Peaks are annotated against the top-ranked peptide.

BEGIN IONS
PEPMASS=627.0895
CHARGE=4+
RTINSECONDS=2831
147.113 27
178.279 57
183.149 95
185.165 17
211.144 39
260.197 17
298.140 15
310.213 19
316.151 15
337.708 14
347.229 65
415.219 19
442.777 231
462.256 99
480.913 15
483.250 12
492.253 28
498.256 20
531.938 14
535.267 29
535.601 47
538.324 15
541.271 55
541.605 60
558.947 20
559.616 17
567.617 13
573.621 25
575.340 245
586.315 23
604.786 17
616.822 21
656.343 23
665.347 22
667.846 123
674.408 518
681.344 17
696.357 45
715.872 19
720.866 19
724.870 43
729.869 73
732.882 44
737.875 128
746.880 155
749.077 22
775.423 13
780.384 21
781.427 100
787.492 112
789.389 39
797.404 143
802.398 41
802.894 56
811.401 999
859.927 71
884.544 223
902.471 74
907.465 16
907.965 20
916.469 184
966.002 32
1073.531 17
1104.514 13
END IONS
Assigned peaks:
* 147.11 = y1
* 260.20 = y2
* 347.23 = y3
* 462.26 = y4
* 575.34 = y5
* 674.41 = y6
* 337.71 = y6^2+
* 787.49 = y7
* 884.54 = y8
* 442.78 = y8^2+
* 749.08 = y20^3+
* 781.43 = y21^3+
* 667.85 = b11^2+
* 696.36 = b12^2+
* 746.88 = b13^2+
* 498.26 = b13^3+
* 811.40 = b14^2+
* 541.27 = b14^3+
* 859.93 = b15^2+
* 573.62 = b15^3+
* 916.47 = b16^2+
* 966.00 = b17^2+
* 737.88 = b13-H2O^2+
* 802.40 = b14-H2O^2+
* 802.89 = b14-NH3^2+
* 907.47 = b16-H2O^2+
* 907.97 = b16-NH3^2+
* 183.15 = internal PI-CO
* 211.14 = internal PI
* 298.14 = internal LDS-H2O
* 310.21 = internal PIV
* 316.15 = internal LDS
* 415.22 = internal VLDS
* 538.32 = internal PIVLD
* 541.61 = b14^3+ isotope
ID: YPESRIGRLFDGTEPIVLDSLK
P(correct): 0.99
Modified residues: none | Molecular formula: C113H181N29O35 | Calculated monoisotopic mass: 2504.3275 Da

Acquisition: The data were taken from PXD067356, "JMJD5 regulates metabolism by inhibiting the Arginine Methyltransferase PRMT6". The study covers Homo sapiens and Mus musculus. The sample: genotype: JMJD5 wild type. enzyme=trypsin. Which instrument and fragmentation? Orbitrap Fusion Lumos and HCD.